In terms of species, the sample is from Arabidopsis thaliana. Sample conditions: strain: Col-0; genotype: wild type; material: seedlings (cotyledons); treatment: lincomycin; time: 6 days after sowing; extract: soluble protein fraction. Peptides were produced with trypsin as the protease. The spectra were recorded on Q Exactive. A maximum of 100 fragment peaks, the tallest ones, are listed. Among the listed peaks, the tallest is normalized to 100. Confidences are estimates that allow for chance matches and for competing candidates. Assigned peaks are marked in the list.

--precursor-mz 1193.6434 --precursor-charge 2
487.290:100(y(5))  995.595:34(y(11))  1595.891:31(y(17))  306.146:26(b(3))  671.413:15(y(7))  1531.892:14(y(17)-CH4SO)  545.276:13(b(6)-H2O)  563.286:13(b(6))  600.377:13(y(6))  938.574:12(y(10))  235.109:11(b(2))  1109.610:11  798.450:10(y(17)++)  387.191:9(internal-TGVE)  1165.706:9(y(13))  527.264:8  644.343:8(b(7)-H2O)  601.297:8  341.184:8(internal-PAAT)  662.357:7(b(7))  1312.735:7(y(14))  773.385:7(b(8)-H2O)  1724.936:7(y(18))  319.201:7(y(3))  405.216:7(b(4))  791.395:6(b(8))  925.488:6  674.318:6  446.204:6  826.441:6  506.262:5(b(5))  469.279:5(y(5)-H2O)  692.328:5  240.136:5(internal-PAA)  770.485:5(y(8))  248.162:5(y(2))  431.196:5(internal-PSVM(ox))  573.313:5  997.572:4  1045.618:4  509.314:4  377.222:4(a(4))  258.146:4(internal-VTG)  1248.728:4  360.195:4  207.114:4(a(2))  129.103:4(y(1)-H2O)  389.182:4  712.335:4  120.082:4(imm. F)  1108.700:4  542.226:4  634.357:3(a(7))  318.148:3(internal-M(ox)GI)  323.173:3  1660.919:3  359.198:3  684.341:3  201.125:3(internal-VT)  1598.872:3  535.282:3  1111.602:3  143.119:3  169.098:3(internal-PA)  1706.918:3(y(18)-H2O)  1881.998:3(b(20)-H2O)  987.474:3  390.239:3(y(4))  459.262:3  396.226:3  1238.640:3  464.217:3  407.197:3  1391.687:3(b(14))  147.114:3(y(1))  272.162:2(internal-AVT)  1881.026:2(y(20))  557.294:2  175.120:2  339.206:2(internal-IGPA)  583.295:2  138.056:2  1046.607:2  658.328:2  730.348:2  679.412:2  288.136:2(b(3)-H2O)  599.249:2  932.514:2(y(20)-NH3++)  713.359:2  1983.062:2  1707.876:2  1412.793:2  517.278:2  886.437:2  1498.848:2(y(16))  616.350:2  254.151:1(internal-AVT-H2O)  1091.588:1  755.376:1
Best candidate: SFAVTGVEPSVM(ox)GIGPAVAIPAATK (99%)
Formula: C107H176N26O33S | Mass error: +4.6 ppm | Explained intensity: 73% | Bond coverage: 20 of 24 | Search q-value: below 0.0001 | Observed mass: 2385.272 Da